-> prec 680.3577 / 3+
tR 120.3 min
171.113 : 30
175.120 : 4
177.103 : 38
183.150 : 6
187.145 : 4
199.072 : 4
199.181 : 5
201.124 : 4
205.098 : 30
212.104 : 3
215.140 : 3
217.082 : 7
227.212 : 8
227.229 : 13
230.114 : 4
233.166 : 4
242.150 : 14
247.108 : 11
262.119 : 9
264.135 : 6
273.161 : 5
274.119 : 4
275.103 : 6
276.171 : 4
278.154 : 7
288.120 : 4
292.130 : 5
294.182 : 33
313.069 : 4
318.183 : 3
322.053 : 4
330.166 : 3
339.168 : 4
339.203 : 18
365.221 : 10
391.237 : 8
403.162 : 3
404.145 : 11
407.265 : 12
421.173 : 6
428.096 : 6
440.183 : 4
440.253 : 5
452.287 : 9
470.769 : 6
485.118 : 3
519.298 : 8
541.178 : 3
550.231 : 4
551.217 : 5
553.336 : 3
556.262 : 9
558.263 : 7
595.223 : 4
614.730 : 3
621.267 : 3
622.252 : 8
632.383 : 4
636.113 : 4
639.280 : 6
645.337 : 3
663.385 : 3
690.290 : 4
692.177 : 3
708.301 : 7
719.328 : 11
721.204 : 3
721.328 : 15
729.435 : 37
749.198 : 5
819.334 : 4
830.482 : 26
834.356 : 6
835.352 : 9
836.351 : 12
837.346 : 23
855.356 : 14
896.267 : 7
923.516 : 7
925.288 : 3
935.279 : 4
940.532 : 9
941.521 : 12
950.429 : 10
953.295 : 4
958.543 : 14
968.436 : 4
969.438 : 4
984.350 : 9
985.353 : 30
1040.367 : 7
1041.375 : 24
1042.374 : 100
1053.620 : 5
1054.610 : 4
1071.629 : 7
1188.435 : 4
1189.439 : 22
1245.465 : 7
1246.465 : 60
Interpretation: QYEFASEILQTPIQLMK [0.50] or QYEFASEILQTPLQLMK [0.50]
Measured neutral mass: 2038.051 Da
Identified fragments for the leading candidate: {"729.435": "y_6", "830.482": "y_7", "837.346": "b_7-H2O", "339.203": "internal PIQ", "855.356": "b_7", "958.543": "y_8", "941.521": "y_8-NH3", "404.145": "b_3-NH3", "365.221": "y_6++", "950.429": "b_8-H2O", "940.532": "y_8-H2O", "452.287": "internal PIQL", "519.298": "y_4", "391.237": "y_3", "622.252": "b_5-NH3", "278.154": "y_2", "708.301": "b_6-H2O", "1071.629": "y_9", "275.103": "b_2-NH3", "639.280": "b_5", "421.173": "b_3", "264.135": "a_2", "470.769": "y_8-H2O++", "440.253": "internal LQTP", "292.130": "b_2", "1053.620": "y_9-H2O", "551.217": "b_4-NH3", "969.438": "b_8 isotope", "288.120": "internal ASE", "274.119": "b_2-H2O", "968.436": "b_8", "440.183": "internal YEF", "632.383": "y_5", "550.231": "b_4-H2O", "330.166": "internal SEI", "621.267": "b_5-H2O", "403.162": "b_3-H2O"}

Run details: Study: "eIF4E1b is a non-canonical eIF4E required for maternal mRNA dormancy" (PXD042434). The sample is from Danio rerio. The digestion used trypsin. Fragmentation mode: HCD.